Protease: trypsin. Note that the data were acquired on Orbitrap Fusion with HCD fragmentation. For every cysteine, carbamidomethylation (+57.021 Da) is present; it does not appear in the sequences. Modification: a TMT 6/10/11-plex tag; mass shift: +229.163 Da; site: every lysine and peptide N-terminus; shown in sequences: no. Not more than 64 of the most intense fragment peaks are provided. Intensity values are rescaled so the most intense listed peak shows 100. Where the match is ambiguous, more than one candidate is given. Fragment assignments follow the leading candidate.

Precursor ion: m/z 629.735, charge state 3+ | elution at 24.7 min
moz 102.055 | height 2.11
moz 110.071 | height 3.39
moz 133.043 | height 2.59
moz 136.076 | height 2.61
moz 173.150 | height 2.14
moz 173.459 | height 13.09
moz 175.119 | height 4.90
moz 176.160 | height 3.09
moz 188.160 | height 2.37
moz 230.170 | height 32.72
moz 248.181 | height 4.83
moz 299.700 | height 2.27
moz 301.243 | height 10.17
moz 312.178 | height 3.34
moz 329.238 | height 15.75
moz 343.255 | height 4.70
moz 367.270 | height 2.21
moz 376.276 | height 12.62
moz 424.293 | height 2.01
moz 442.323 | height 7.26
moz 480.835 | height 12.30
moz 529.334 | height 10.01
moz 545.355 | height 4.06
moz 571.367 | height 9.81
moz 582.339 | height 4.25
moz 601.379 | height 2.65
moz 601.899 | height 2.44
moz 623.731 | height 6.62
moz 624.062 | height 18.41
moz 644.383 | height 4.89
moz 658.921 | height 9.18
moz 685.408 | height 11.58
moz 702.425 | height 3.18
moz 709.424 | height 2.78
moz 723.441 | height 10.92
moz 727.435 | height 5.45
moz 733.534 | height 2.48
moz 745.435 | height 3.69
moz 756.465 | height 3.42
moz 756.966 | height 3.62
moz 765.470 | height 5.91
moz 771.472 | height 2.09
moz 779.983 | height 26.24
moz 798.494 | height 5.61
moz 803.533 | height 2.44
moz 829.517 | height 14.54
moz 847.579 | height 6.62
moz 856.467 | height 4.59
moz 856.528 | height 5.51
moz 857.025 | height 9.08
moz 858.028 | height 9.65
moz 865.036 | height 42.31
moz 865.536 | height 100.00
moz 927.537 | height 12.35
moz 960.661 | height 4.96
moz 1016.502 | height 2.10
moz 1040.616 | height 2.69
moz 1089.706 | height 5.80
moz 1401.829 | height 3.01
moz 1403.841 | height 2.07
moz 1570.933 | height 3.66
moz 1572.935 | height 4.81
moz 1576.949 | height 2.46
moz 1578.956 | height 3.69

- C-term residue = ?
  Lysine, written K.

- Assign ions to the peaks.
  y1 376.276 | y2 733.534 | y2²⁺ 367.270 | y3 847.579 | y3²⁺ 424.293 | y4 960.661 | y4²⁺ 480.835 | y5 1089.706 | y5²⁺ 545.355 | y6²⁺ 601.899 | y7²⁺ 658.921 | y8²⁺ 723.441 | y9²⁺ 779.983 | b1 329.238 | b2 442.323 | b3 571.367 | b4 685.408 | b5 798.494 | b6 927.537 | b7 1040.616 | b9²⁺ 756.465 | y9-NH3²⁺ 771.472 | a1 301.243 | parent-H2O³⁺ 623.731 | parent-NH3³⁺ 624.062 | Imm-E 102.055 | whole tag 230.170 | b9²⁺ isotope 756.966

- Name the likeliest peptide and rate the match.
  VLENIELNKK
How sure: confident
Also possible: none in contention